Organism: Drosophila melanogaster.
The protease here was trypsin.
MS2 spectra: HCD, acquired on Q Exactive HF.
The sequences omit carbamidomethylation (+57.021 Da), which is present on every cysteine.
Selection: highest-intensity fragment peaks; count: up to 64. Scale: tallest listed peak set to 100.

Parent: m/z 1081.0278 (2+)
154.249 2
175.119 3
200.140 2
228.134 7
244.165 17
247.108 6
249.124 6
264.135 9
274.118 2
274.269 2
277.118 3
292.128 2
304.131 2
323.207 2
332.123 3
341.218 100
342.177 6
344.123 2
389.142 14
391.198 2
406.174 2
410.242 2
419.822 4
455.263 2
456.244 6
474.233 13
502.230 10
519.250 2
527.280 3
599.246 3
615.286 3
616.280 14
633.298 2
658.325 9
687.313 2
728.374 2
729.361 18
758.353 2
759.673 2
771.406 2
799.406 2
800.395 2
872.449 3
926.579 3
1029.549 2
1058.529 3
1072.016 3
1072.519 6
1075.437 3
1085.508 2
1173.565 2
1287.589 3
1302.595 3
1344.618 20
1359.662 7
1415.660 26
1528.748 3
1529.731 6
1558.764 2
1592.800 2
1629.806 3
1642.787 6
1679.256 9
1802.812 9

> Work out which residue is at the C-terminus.
Lysine, K.

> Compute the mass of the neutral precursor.
A neutral mass of 2160.041 Da follows from (m/z − 1.00728) × 2.

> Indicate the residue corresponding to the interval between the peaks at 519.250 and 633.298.
It works out to 114.048, which fits asparagine (N) (residue mass 114.043).

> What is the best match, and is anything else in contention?
#1 QYGGLNIAGNDWTIMADPPK, probability 0.99

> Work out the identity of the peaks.
* 200.140 = int. LN-28
* 228.134 = int. LN
* 244.165 = y2
* 264.135 = a2
* 274.118 = b2-18
* 292.128 = b2
* 323.207 = y3-18
* 332.123 = b3-17
* 341.218 = y3
* 342.177 = int. GGLN
* 389.142 = b4-17
* 391.198 = int. YGGL
* 406.174 = b4
* 456.244 = y4
* 502.230 = b5-17
* 519.250 = b5
* 527.280 = y5
* 615.286 = b6-18
* 616.280 = b6-17
* 633.298 = b6
* 658.325 = y6
* 728.374 = b7-18
* 729.361 = b7-17
* 771.406 = y7
* 799.406 = b8-18
* 800.395 = b8-17
* 872.449 = y8
* 1058.529 = y9
* 1072.016 = precursor-18^2+
* 1072.519 = precursor-17^2+
* 1085.508 = b11-18
* 1173.565 = y10
* 1287.589 = y11
* 1344.618 = y12
* 1415.660 = y13
* 1528.748 = y14
* 1642.787 = y15
* 1802.812 = b17-18